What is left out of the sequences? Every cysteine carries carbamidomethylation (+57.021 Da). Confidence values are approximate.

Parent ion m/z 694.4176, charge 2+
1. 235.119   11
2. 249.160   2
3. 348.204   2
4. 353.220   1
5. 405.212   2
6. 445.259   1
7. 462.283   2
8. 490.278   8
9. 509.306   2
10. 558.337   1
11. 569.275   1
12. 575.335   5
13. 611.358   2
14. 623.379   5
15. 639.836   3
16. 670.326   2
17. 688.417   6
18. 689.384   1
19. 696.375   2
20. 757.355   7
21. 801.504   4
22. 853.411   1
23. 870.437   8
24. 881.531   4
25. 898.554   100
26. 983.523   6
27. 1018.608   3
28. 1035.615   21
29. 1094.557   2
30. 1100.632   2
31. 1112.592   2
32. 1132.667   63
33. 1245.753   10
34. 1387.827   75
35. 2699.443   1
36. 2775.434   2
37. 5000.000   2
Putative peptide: AAIPHPLIMGVIR
Assignment confidence: 0.99
Not ruled out: nothing close
PTMs: none; Formula: C64H110N18O14S; Theoretical neutral mass: 1386.8170 Da; Mass error: +2.7 ppm; Explained intensity: 87%; Neutral mass: 1386.821 Da; Residues the ladder does not order: M9-V11, I12-R13
Fragment ions: y5 at 575.34 | y6 at 688.42 | y7 at 801.50 | y8 at 898.55 | y9 at 1035.62 | y10 at 1132.67 | y11 at 1245.75 | y11(2+) at 623.38 | b4 at 353.22 | b5 at 490.28 | b11 at 1100.63 | y8-NH3 at 881.53 | a5 at 462.28 | precursor at 1387.83 | internal PH at 235.12 | internal IPH at 348.20 | internal IPHP at 445.26 | internal PHPLI at 558.34 | internal PLIMGV at 611.36 | internal PHPLIM at 689.38

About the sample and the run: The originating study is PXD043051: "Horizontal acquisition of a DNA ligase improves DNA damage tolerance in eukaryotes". Sample source (organism): Adineta vaga. Sample conditions: material: whole animal soluble protein extract. Proteins were subjected to digestion with trypsin. Measurements were performed with timsTOF Pro as the instrument.